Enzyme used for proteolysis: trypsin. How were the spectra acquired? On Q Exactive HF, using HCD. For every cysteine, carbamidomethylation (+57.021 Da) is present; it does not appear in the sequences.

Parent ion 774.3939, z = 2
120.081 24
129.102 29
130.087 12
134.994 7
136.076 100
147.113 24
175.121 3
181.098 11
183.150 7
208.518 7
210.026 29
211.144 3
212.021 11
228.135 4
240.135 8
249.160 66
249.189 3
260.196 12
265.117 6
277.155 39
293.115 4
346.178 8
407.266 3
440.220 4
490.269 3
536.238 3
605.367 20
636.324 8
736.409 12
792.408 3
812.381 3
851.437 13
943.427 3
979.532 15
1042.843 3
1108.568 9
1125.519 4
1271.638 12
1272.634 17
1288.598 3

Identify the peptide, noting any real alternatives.
YLYEKDMPTFIK (prob. 99%)

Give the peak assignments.
147.113 [y1] | 260.196 [y2] | 407.266 [y3] | 605.367 [y5] | 736.409 [y6] | 851.437 [y7] | 979.532 [y8] | 490.269 [y8²⁺] | 1108.568 [y9] | 1271.638 [y10] | 636.324 [y10²⁺] | 277.155 [b2] | 440.220 [b3] | 812.381 [b6] | 943.427 [b7] | 1288.598 [b10] | 129.102 [y1-H2O] | 130.087 [y1-NH3] | 249.160 [a2] | 265.117 [YE-CO internal] | 293.115 [YE internal] | 346.178 [PTF internal] | 536.238 [YEKD internal] | 120.081 [imm. F] | 136.076 [imm. Y] | 1272.634 [y10 iso1]

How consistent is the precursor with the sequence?
Theoretical m/z = 774.3944, thus error = -0.6 ppm.

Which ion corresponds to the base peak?
m/z 136.076 represents imm. Y, namely the immonium ion of tyrosine.

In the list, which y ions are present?
y1, y2, y3, y5, y6, y7, y8, y9 and y10.

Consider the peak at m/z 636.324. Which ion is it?
The identity of the m/z 636.324 peak is y10²⁺: the last 10 residues (YEKDMPTFIK), charge 2+.